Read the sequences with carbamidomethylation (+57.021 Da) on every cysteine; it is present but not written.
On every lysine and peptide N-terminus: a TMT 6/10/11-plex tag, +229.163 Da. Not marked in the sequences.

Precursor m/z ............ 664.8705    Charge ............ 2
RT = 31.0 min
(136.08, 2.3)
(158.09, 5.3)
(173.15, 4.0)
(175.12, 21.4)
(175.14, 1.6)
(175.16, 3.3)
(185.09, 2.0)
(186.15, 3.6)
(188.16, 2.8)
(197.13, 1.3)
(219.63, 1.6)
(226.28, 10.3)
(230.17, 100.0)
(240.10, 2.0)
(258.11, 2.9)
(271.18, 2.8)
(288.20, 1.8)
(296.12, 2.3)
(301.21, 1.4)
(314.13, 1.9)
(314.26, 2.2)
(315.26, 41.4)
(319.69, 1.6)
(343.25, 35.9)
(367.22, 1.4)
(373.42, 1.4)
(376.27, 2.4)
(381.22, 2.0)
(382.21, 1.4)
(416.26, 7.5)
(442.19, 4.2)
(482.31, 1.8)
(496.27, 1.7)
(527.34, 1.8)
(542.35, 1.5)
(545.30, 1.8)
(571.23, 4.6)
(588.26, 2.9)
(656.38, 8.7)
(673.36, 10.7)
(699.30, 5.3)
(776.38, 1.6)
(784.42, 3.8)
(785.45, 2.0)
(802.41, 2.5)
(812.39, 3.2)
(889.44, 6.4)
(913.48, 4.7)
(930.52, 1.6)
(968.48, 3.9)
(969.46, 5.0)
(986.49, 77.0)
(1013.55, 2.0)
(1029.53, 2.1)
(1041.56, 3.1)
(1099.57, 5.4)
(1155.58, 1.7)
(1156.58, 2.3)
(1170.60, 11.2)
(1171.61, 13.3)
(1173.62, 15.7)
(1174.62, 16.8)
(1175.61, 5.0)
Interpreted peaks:
* 175.12 = y1 +R
* 288.20 = y2 +L
* 416.26 = y3 +Q
* 545.30 = y4 +E
* 673.36 = y5 +Q
* 802.41 = y6 +E
* 889.44 = y7 +S
* 986.49 = y8 +P
* 343.25 = b1 +I
* 527.34 = b3 +PS
* 656.38 = b4 +E
* 913.48 = b6 +QE
* 1041.56 = b7 +Q
* 158.09 = y1-NH3
* 271.18 = y2-NH3
* 968.48 = y8-H2O
* 969.46 = y8-NH3
* 315.26 = a1
* 1013.55 = a7
* 185.09 = internal-PS
* 240.10 = internal-EQ-H2O
* 258.11 = internal-EQ
* 442.19 = internal-PSEQ
* 571.23 = internal-PSEQE
* 699.30 = internal-PSEQEQ
* 230.17 = tag ion
Rank 1: IPSEQEQLR
Estimated probability: 99%
Theoretical neutral mass: 1327.7299 Da; Share of listed intensity explained: 72%; Backbone bonds with an ion: 8 of 8; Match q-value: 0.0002; Source protein: Regulator of nonsense transcripts 1 (UPF1, Q92900); Protein positions: 245-253; Taxon: Homo sapiens

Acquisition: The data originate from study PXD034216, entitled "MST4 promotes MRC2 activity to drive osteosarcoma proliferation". Biological source: Homo sapiens. Sample details: strain: SaOS-2; material: osteosarcoma cells; tmt mix: MST4 overexpression and empty vector control, three replicates each. Digestion enzyme: trypsin. Spectra were recorded on Orbitrap Fusion using HCD fragmentation.